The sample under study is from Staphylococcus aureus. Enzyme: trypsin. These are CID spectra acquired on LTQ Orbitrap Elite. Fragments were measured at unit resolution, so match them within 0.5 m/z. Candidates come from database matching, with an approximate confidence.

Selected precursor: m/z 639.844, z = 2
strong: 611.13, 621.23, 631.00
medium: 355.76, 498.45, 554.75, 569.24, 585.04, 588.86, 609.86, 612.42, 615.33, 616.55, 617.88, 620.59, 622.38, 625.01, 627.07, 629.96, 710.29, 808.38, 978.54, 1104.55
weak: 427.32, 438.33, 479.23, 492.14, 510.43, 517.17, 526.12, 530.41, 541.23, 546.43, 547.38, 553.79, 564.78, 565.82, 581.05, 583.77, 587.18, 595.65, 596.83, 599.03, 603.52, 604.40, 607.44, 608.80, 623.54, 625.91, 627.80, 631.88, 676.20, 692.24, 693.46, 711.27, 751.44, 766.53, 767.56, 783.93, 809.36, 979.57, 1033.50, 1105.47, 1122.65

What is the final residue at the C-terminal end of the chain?
Arginine [R].

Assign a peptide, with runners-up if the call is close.
1. LGLGLDYSRER, probability 0.99

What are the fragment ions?
631.00 -> p-H2O++; 710.29 -> y5+; 1104.55 -> b10+; 355.76 -> y5++; 808.38 -> y6-NH3+; 569.24 -> b6+; 547.38 -> y4+; 711.27 -> y5+ iso1; 809.36 -> y6-NH3+ iso1; 692.24 -> y5-H2O+; 1105.47 -> b10+ iso1

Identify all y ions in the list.
y4 and y5.

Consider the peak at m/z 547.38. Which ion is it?
The peak at m/z 547.38 comes from y4+, that is, the last 4 residues (SRER), charge 1+.

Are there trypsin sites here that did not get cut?
The number of missed sites is 1: after R9.

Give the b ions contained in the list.
b6 and b10.